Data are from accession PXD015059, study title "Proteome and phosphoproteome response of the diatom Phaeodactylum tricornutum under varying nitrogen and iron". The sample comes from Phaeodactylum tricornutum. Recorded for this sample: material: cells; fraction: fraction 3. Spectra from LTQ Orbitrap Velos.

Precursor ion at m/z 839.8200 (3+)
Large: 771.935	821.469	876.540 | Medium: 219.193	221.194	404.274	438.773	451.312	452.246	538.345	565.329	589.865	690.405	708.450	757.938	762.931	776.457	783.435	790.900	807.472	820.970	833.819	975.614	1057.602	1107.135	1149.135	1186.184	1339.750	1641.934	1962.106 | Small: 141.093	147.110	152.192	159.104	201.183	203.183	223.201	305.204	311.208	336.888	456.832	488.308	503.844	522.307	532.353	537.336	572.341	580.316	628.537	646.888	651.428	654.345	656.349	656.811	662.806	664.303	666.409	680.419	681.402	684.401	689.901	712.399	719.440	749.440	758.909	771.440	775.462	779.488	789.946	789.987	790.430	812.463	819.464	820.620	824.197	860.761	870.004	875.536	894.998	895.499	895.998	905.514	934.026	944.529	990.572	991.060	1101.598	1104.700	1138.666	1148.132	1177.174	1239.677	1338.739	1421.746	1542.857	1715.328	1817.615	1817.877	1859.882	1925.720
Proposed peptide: (itraq8)-VGK(itraq8)LGDNSYVPAGLSK(itraq8)
Match confidence: firm, 99%
Next best: none in contention
Modifications: an iTRAQ 8-plex tag on the N-terminus, an iTRAQ 8-plex tag on K3 and an iTRAQ 8-plex tag on K16
Formula: C92[13C]21H189N28[15N]3O32
Mass error: -13.8 ppm
Share of listed intensity explained: 59%
Backbone bonds with an ion: 13 of 15
Neutral mass: 2516.438 Da
Order not shown by the fragments: G2-L4
Peak identities:
404.274  b1
438.773  y6 2+
451.312  y1
488.308  y7 2+
503.844  b4 2+
532.353  b5 2+
538.345  y2
589.865  b6 2+
646.888  b7 2+
651.428  y3
681.402  b8-H2O 2+
690.405  b8 2+
708.450  y4
762.931  b9-H2O 2+
771.935  b9 2+
779.488  y5
812.463  b10-H2O 2+
821.469  b10 2+
833.819  precursor-H2O 3+
870.004  b11 2+
876.540  y6
905.514  b12 2+
934.026  b13 2+
975.614  y7
990.572  b14 2+
991.060  b14 2+ isotope
1057.602  y15 2+
1138.666  y8
1339.750  y10
1542.857  b9
1641.934  b10
1962.106  b14-H2O